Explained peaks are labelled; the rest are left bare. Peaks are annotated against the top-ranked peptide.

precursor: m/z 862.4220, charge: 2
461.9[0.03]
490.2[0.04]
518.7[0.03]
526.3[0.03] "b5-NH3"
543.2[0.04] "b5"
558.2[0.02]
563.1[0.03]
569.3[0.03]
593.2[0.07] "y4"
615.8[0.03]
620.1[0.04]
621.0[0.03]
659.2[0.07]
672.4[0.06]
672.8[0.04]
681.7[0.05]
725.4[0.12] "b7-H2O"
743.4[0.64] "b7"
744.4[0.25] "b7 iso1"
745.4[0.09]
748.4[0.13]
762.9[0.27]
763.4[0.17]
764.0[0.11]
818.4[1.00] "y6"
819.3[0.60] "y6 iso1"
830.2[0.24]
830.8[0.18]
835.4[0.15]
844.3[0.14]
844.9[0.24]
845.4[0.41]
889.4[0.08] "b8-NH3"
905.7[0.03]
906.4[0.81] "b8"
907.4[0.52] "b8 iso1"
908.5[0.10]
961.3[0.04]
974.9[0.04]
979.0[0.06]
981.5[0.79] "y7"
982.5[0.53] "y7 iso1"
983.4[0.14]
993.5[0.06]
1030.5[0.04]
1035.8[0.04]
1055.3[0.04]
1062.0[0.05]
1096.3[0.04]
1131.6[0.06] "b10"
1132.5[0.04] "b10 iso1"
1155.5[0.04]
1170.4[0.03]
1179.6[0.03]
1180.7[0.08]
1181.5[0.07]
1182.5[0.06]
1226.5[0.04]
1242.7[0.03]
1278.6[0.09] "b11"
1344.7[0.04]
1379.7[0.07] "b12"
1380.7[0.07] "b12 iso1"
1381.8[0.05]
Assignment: LAPNFSLYPQFTYY 0.90
Formula: C86H114N16O22 | Error: +0.1 ppm | Intensity explained: 61% | Bonds covered: 6 of 13 | Protein: Protein transport protein SEC23 (SEC23, P15303) | Species: Saccharomyces cerevisiae | Specificity: one end was not made by the enzyme

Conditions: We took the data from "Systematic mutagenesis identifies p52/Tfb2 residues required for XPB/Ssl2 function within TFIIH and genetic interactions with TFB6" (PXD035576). The specimen is from Saccharomyces cerevisiae. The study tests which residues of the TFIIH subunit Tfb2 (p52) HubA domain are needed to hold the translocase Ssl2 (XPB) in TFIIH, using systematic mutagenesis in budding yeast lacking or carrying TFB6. Digested with trypsin. Run on Orbitrap Eclipse. MS2 resolution: low (0.5 m/z tolerance).